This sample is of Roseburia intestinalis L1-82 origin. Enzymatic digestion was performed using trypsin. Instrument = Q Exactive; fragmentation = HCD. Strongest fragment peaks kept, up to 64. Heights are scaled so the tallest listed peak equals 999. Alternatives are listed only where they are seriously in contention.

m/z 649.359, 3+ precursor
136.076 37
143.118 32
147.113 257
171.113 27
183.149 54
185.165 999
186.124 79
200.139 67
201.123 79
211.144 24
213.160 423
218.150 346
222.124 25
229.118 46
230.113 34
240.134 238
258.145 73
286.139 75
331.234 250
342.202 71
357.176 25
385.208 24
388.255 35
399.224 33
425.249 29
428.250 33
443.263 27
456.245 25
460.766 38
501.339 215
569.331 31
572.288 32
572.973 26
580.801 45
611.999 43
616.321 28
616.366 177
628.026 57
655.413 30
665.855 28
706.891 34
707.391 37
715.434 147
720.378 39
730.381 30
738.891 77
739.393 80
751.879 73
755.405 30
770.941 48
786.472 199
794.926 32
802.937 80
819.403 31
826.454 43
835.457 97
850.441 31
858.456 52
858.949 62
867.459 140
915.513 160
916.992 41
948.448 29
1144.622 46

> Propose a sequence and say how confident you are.
LVEKGKM(+15.99)TQEAVDGILAK
Conf.: 0.99

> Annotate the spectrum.
185.165  a2+
213.160  b2+
218.150  y2+
147.113  y1+
331.234  y3+
240.134  internal EK-H2O
501.339  y5+
786.472  y8+
616.366  y6+
915.513  y9+
715.434  y7+
867.459  y16++
835.457  y16-CH4SO++
739.393  y14++ isotope
802.937  y15++
186.124  internal KG
201.123  y2-NH3+
738.891  y14++
286.139  internal AVD
258.145  internal EK
751.879  b14++
342.202  b3+
200.139  y2-H2O+
858.949  y16-NH3++
628.026  prec-CH4SO+++
858.456  y16-H2O++
770.941  y15-CH4SO++
229.118  internal VE
1144.622  y11+
580.801  b10++
916.992  y17++
707.391  y14-CH4SO++ isotope
706.891  y14-CH4SO++
230.113  internal TQ
399.224  internal DGIL
572.288  b10-NH3++
143.118  internal AV-CO
655.413  b6+
730.381  y14-NH3++
665.855  b12++
616.321  b11++
171.113  internal AV
443.263  internal EKGK
385.208  internal VDGI